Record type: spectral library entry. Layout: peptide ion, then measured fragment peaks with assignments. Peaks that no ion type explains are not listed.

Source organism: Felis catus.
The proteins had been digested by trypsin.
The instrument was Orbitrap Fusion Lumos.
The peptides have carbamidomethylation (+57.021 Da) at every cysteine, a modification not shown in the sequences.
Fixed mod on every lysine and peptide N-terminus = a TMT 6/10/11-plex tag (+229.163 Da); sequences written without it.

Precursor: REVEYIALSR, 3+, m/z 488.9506
112.087   12% = immonium R-NH3,
136.075   44% = immonium Y,
158.092   29% = y1-NH3,
175.119   73% = y1,
230.170   100% = whole tag,
258.161   22% = b2++,
372.217   69% = b4++,
446.273   58% = y4,
482.949   17% = precursor-H2O+++,
510.292   40% = b6++,
545.808   38% = b7++,
602.352   25% = b8++,
722.420   30% = y6,
726.400   33% = b4-NH3,
889.461   24% = b5-NH3,
906.490   29% = b5
Confidence: 0.99

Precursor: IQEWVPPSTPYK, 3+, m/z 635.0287
136.075   5% = immonium Y,
159.091   16% = immonium W,
167.081   5% = internal PS-H2O,
167.118   3% = internal PP-CO,
185.092   7% = internal PS,
195.112   4% = internal PP,
230.170   28% = whole tag,
264.134   4% = internal PPS-H2O,
268.129   14% = internal PST-H2O,
282.144   7% = internal PPS,
286.139   3% = internal PST,
315.259   5% = a1,
318.699   18% = y3++,
343.254   15% = b1,
360.218   8% = y4-H2O++,
369.223   6% = y4++,
376.275   31% = y1,
383.192   8% = internal PPST,
443.317   4% = a2,
461.265   10% = y6++,
471.312   18% = b2,
500.787   6% = y7-H2O++,
509.792   89% = y7++,
539.339   19% = y2,
572.360   14% = a3,
600.355   87% = b3,
737.440   14% = y4,
758.439   26% = a4,
786.434   100% = b4,
824.471   20% = y5,
857.508   17% = a5,
885.503   72% = b5,
903.510   3% = y6-H2O,
921.524   30% = y6,
982.561   3% = b6,
1018.577   20% = y7
Confidence: 0.99

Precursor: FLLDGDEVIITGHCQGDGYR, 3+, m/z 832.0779
102.055   5% = immonium E,
110.071   34% = immonium H,
120.080   10% = immonium F,
136.075   13% = immonium Y,
175.119   13% = y1,
230.170   50% = whole tag,
377.238   18% = b1,
395.204   33% = y3,
490.323   17% = b2,
603.406   28% = b3,
632.279   11% = y11++,
718.433   28% = b4,
855.342   32% = y7,
890.479   45% = b6,
991.531   12% = a7,
1019.526   100% = b7,
1049.422   46% = y9,
1118.594   70% = b8,
1150.467   48% = y10,
1231.675   21% = b9,
1263.559   32% = y11,
1376.628   15% = y12
Confidence: 0.99

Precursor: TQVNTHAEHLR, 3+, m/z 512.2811
110.071   46% = immonium H,
175.119   19% = y1,
209.103   2% = internal HA,
211.119   2% = internal TH-CO,
230.170   5% = whole tag,
239.114   3% = internal TH,
267.109   2% = internal EH,
288.203   5% = y2,
331.218   6% = b1,
338.146   6% = internal HAE,
381.704   28% = y6++,
408.236   4% = y3-NH3,
425.262   24% = y3,
431.282   3% = a2,
432.228   7% = y7++,
446.746   5% = b6-H2O++,
447.239   3% = b6-NH3++,
451.230   2% = internal AEHL,
455.751   16% = b6++,
459.277   40% = b2,
491.269   8% = b7++,
506.278   25% = precursor-H2O+++,
506.606   27% = precursor-NH3+++,
530.350   8% = a3,
536.294   3% = y4-H2O,
554.305   34% = y4,
555.791   12% = b8++,
558.345   29% = b3,
608.315   6% = y5-NH3,
624.320   8% = b9++,
625.341   100% = y5,
644.392   4% = a4,
672.388   46% = b4,
680.858   3% = b10++,
745.440   13% = a5,
755.424   15% = b5-H2O,
762.400   36% = y6,
773.435   43% = b5,
863.447   12% = y7,
910.494   2% = b6,
977.490   12% = y8,
1076.558   3% = y9,
1110.572   4% = b8
Confidence: 0.99

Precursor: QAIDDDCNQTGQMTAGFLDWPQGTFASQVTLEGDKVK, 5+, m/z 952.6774
101.070   11% = immonium Q,
120.080   22% = immonium F,
133.042   8% = immonium C(cam),
159.091   48% = immonium W,
186.087   10% = internal GQ,
226.118   20% = internal PQ,
230.169   18% = whole tag,
283.139   10% = internal PQG,
287.135   9% = internal QTG,
358.228   17% = b1,
376.275   18% = y1,
416.804   18% = y3++,
429.265   26% = b2,
502.827   18% = y5++,
542.349   50% = b3,
623.890   9% = y7++,
657.376   31% = b4,
674.414   37% = y8++,
723.949   26% = y9++,
755.093   19% = y17+++,
755.428   31% = y17+++ M+1,
772.402   20% = b5,
787.978   16% = y10++,
831.493   42% = y11++,
832.601   22% = y3,
867.012   41% = y12++,
887.428   43% = b6,
940.545   20% = y13++,
941.045   31% = y13++ M+1,
991.072   11% = y14++,
991.570   16% = y14++ M+1,
1004.648   19% = y5,
1010.574   11% = y15-H2O++,
1019.580   27% = y15++,
1020.082   47% = y15++ M+1,
1047.457   26% = b7,
1075.100   11% = y16-NH3++,
1123.129   17% = y17-H2O++,
1132.135   57% = y17++,
1132.637   100% = y17++ M+1,
1161.501   28% = b8,
1246.770   8% = y7,
1289.560   18% = b9,
1347.823   14% = y8,
1390.607   8% = b10,
1446.891   7% = y9,
1447.884   7% = y9 M+1
Confidence: 0.99